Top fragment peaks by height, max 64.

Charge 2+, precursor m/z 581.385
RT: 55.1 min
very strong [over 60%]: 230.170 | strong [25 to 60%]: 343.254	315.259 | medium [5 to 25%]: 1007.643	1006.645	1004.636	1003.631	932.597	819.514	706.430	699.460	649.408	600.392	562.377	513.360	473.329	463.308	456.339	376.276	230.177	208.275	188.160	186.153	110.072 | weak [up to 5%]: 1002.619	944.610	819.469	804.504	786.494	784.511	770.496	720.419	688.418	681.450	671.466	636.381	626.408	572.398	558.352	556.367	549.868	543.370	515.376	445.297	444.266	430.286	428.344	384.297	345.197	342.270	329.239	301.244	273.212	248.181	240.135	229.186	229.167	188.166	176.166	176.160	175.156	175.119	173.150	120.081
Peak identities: 376.276 [y1]; 463.308 [y2]; 562.377 [y3]; 649.408 [y4]; 706.430 [y5]; 819.514 [y6]; 343.254 [b1]; 456.339 [b2]; 513.360 [b3]; 600.392 [b4]; 699.460 [b5]; 786.494 [b6]; 445.297 [y2-H2O]; 688.418 [y5-H2O]; 681.450 [b5-H2O]; 315.259 [a1]; 428.344 [a2]; 572.398 [a4]; 671.466 [a5]; 230.170 [cleaved tag]
Call: [TMT6plex]-IIGSVSK[TMT6plex]
How sure: very strong, 99%
Monoisotopic mass: 1160.7535 Da | Protein match: Amyloid beta precursor like protein 2 (APLP2, Q06481) | Position in protein: 208-214 | Species: Homo sapiens | Precursor neutral mass: 1160.755 Da

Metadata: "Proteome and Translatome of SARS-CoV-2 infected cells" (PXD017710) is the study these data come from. Organism of origin: Homo sapiens. Methanol/chloroform precipitation, urea lysis, LysC/trypsin digestion, C18 SepPak desalting, TMT labelling, pooling, high-pH reversed-phase fractionation (8 fractions); Q Exactive HF. Conditions of this sample: run type: fraction series; material: cells; fraction: 7. Proteins were digested with trypsin. Setup: Q Exactive HF, HCD.